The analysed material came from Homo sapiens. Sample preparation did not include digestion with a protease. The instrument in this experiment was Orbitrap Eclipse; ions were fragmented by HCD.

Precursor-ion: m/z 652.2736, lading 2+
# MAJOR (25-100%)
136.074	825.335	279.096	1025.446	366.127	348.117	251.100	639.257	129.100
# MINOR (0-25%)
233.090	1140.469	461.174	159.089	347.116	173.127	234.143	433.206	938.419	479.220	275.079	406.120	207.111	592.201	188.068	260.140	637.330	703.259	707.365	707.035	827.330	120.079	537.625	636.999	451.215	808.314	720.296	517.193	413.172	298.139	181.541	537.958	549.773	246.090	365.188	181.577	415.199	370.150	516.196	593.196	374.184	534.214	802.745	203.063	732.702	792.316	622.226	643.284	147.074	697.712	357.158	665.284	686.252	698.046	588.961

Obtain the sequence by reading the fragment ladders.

Converting the precursor at m/z 652.2736 (2+) to neutral mass gives 1302.533 Da.

y-ion series, C-terminus onward, starting at 19.018 (water plus a proton):
y2 234.143: +215.125 = possibly K + S (order not shown)
y3 365.188: +131.045 = M
y5 639.257: +274.069 = possibly C(+57.02) + N (order not shown)
y7 938.419: +299.162 = possibly L/I + W (order not shown)
y8 1025.446: +87.027 = S
y9 1140.469: +115.023 = D
What is left from the last y ion to MH+: 163.07 = Y

b ladder from the N-terminus, baseline proton = 1.007:
b2 279.096: +278.089 = possibly D + Y, or M + M(+15.99) (order not shown)
b3 366.127: +87.031 = S
b4 479.220: +113.093 = L/I
b5 665.284: +186.064 = W

Reading, N- to C-terminus: YDSLW[274.069]M[215.125] (unresolved stretches are given as masses). Leu and Ile weigh the same, so both are written L.

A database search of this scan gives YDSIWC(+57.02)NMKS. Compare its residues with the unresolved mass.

274.069 = C(+57.02)N (calculated 274.074)
215.125 = KS (calculated 215.127)
The whole peptide comes to 1302.537 Da, against 1302.533 measured.

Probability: 0.99
Labelled peaks: immonium Y (136.074); b6+ (825.335); b2+ (279.096); y8+ (1025.446); b3+ (366.127); b3-H2O+ (348.117); a2+ (251.100); y5+ (639.257); y9+ (1140.469); immonium W (159.089); WC(+57.02) internal (347.116); y2+ (234.143); y7+ (938.419); b4+ (479.220); C(+57.02)N internal (275.079); C(+57.02)NM internal (406.120); WC(+57.02)NM internal (592.201); MK internal (260.140); a4+ (451.215); y6-NH3+ (808.314); y6++ (413.172); NM internal (246.090); y3+ (365.188); NMK internal (374.184); C(+57.02)NMK internal (534.214); y5-NH3+ (622.226); b5+ (665.284)